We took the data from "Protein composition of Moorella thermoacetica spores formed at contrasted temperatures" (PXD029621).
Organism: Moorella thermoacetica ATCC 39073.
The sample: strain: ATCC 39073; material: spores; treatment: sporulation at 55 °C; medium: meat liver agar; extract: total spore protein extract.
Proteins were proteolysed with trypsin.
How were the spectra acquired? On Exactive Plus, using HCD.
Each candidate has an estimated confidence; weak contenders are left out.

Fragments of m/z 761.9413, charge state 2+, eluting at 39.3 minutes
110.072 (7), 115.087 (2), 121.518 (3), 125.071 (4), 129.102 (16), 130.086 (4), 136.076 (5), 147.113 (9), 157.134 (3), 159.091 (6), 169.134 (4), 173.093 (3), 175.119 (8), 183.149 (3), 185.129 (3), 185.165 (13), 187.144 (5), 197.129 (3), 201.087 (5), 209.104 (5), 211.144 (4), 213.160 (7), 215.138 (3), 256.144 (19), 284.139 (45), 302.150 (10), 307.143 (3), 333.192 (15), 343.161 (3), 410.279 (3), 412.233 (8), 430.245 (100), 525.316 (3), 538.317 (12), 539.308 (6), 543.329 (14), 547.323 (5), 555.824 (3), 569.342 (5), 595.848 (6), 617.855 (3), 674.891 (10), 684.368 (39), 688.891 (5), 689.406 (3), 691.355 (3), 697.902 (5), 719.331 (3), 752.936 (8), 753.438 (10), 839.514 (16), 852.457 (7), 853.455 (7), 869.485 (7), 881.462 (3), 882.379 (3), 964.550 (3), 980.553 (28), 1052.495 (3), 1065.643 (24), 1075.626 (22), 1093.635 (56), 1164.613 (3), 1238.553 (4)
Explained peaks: 129.10 [y1-H2O]; 130.09 [y1-NH3]; 147.11 [y1]; 157.13 [internal LA-CO]; 159.09 [immonium W]; 173.09 [internal AE-CO]; 183.15 [internal LP-CO]; 185.13 [internal LA]; 185.17 [a2]; 201.09 [internal AE]; 211.14 [internal LP]; 213.16 [b2]; 256.14 [internal PW-CO]; 284.14 [internal PW]; 333.19 [y2]; 410.28 [internal PAKL]; 412.23 [y3-H2O]; 430.25 [y3]; 525.32 [y4-H2O]; 538.32 [b10-H2O++]; 543.33 [y4]; 547.32 [b10++]; 555.82 [y9++]; 569.34 [b5]; 595.85 [b11++]; 684.37 [b6]; 688.89 [b12++]; 752.94 [p-H2O++]; 753.44 [p-H2O++ 13C]; 839.51 [y7]; 852.46 [b8]; 853.46 [b8 13C]; 980.55 [b9]; 1065.64 [a10]; 1075.63 [b10-H2O]; 1093.64 [b10]
Leading candidate: VLAERDPAKLPWK
Posterior probability: 99%
Calculated monoisotopic mass: 1521.8667 Da; Precursor mass error: +0.9 ppm; Bond coverage: 9 of 12; Measured neutral mass: 1521.868 Da; Stretches of unproven order: V1-L2, A3-E4, P7-A8